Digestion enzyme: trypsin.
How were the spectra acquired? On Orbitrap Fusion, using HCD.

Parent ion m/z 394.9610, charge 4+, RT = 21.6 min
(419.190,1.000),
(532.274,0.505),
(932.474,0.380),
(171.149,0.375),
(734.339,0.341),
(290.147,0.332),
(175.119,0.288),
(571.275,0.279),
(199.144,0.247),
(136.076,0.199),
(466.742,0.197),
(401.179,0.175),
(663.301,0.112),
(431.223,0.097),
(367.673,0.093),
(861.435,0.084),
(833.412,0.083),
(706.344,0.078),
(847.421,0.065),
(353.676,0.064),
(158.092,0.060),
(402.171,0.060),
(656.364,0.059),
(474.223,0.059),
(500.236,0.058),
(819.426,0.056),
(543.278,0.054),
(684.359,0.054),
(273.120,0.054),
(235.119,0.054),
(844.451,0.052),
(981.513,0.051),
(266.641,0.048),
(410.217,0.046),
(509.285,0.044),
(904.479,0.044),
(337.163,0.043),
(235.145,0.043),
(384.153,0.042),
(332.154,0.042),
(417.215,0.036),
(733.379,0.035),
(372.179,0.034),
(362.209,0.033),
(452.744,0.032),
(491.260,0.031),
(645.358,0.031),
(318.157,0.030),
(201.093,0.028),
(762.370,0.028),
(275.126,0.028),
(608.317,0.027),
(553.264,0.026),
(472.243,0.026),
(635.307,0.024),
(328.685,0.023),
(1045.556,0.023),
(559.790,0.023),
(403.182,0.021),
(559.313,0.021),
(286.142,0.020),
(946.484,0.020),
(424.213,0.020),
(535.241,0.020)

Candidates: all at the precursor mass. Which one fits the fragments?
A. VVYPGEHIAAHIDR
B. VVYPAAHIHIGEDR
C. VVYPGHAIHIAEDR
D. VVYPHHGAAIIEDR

D: VVYPHHGAAIIEDR. b and y ions matched in the spectrum: 6 for A, 7 for B, 7 for C and 19 for D.

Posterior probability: 99%
Peak identities:
175.12,y1
290.15,y2
419.19,y3
532.27,y4
266.64,y4^2
645.36,y5
844.45,y8
981.51,y9
491.26,y9^2
559.79,y10^2
608.32,y11^2
199.14,b2
362.21,b3
733.38,b6
861.44,b8
431.22,b8^2
932.47,b9
466.74,b9^2
1045.56,b10
158.09,y1-17
273.12,y2-17
401.18,y3-18
201.09,y3-18^2
171.15,a2
904.48,a9
235.12,PH internal
275.13,HH internal
337.16,HGAA internal
372.18,PHH internal
403.18,HHGA internal
500.24,PHHGA internal
535.24,YPHH internal
571.28,PHHGAA internal
136.08,imm(Y)